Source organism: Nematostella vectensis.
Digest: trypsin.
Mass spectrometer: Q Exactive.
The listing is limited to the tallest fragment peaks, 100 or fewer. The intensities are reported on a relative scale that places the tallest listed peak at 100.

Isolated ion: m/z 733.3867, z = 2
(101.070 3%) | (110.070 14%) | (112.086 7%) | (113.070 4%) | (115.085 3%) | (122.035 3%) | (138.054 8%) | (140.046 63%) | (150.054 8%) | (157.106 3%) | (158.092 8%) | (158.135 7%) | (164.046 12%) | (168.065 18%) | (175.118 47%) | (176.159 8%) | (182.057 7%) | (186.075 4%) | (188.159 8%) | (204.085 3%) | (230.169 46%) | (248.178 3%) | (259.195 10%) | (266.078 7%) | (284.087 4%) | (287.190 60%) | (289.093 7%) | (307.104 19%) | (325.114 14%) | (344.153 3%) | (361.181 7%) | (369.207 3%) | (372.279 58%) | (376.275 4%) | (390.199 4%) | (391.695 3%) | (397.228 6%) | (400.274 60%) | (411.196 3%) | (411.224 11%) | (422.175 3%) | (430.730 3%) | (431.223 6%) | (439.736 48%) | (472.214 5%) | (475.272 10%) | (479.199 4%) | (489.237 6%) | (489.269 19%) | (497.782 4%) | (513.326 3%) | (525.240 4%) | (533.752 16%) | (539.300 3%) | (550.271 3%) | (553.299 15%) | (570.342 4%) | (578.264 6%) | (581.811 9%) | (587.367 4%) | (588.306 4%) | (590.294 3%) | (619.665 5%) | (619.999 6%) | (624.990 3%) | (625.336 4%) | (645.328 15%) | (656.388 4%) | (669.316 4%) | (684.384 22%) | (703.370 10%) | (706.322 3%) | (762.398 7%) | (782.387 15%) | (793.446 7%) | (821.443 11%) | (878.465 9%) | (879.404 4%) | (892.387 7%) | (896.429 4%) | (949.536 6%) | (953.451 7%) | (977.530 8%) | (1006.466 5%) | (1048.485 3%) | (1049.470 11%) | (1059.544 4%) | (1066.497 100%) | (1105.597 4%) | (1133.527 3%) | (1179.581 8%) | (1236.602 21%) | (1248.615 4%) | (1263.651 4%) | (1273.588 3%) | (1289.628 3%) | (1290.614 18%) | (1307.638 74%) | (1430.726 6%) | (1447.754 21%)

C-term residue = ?
Arginine, i.e. R.

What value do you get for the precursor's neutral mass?
Take the m/z, subtract 1.00728, multiply what remains by 2, and you get 1464.759 Da.

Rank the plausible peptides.
[TMT6plex]-GLP[Oxidation]GNHGVQGER
Probability: 0.90

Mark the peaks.
imm(Q): 101.07
imm(H): 110.07
imm(R-NH3): 112.09
y1-H2O: 157.11
y1-NH3: 158.09
y1: 175.12
intact tag: 230.17
a1: 259.20
b1: 287.19
y3-NH3: 344.15
y3: 361.18
a2: 372.28
y7++: 391.70
b2: 400.27
b6++: 411.22
int. P[Oxidation]GNH: 422.18
b7-H2O++: 430.73
b7-NH3++: 431.22
b7++: 439.74
y4-NH3: 472.21
int. P[Oxidation]GNHG: 479.20
y4: 489.24
b8++: 489.27
b3: 513.33
y10-NH3++: 525.24
y10++: 533.75
b9++: 553.30
b4: 570.34
int. P[Oxidation]GNHGV: 578.26
b10++: 581.81
y5: 588.31
y11++: 590.29
y6: 645.33
a5: 656.39
b5: 684.38
y7: 782.39
a6: 793.45
b6: 821.44
b7: 878.47
y8-NH3: 879.40
y8: 896.43
a8: 949.54
y9: 953.45
b8: 977.53
y10-H2O: 1048.49
y10-NH3: 1049.47
y10: 1066.50
b9: 1105.60
y11: 1179.58